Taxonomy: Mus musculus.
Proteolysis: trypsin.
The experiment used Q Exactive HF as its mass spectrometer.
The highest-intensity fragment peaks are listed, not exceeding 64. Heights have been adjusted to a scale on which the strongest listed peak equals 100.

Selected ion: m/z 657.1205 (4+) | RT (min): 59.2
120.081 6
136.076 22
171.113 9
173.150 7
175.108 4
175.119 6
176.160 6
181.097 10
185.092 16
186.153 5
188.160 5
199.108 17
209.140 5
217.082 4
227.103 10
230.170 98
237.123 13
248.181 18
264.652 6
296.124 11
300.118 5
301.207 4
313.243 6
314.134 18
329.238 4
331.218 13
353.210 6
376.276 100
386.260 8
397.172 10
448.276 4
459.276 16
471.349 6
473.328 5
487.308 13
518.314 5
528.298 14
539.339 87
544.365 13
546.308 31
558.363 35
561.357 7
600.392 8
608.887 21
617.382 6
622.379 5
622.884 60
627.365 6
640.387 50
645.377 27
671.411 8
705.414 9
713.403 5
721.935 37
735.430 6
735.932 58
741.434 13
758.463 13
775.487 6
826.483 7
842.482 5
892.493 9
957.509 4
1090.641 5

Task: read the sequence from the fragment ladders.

The precursor is at m/z 657.1205, its charge is 4+, and its neutral mass is 2624.453 Da.

From a start of water plus a proton (19.018), the y ions read from the C-terminal end:
y1 376.276: +357.258 = K(+229.16)
y2 539.339: +163.063 = Y
y3 640.387: +101.048 = T
y4 741.434: +101.047 = T
y5 842.482: +101.048 = T
y6 957.509: +115.027 = D
Remainder from the last y ion to MH+: 1667.95 = a stretch that the mass alone does not identify

b fragments, read from the N-terminus, starting with one proton (1.007):
b1 331.218: +330.211 = T with the terminal +229.16
b2 459.276: +128.058 = Q
b3 546.308: +87.032 = S
b4 645.377: +99.069 = V
b5 758.463: +113.086 = L/I

b 758.463 plus y 957.509 differs from the neutral mass plus two protons by 910.50 = a stretch that the mass alone does not identify

What the steps support is (+229.16)-TQSVL{910.50}DTTTYK(+229.16); they leave the rest open. Leu and Ile weigh the same, so both are written L.

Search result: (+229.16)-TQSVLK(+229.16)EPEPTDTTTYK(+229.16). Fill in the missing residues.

Gap 910.50 -> K(+229.16)EPEPT (910.496)
Calculated mass 2624.452 Da; observed 2624.453 Da.

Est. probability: 0.99
Matched peaks: Y immonium 136.076, int. PT-CO 171.113, int. PT-H2O 181.097, int. PT 199.108, int. TD 217.082, int. EP 227.103, cleaved tag 230.170, int. PTD-H2O 296.124, int. PTD 314.134, b1 331.218, y1 376.276, b2 459.276, int. LK(+229.16) 471.349, int. K(+229.16)E 487.308, a3 518.314, b3-H2O 528.298, y2 539.339, b3 546.308, b6++ 558.363, int. LK(+229.16)E 600.392, a4 617.382, y3-H2O 622.379, b7++ 622.884, b4-H2O 627.365, y3 640.387, b4 645.377, b8++ 671.411, int. K(+229.16)EPE 713.403, b9++ 735.932, y4 741.434, b5 758.463, y5 842.482, b12++ 892.493, y6 957.509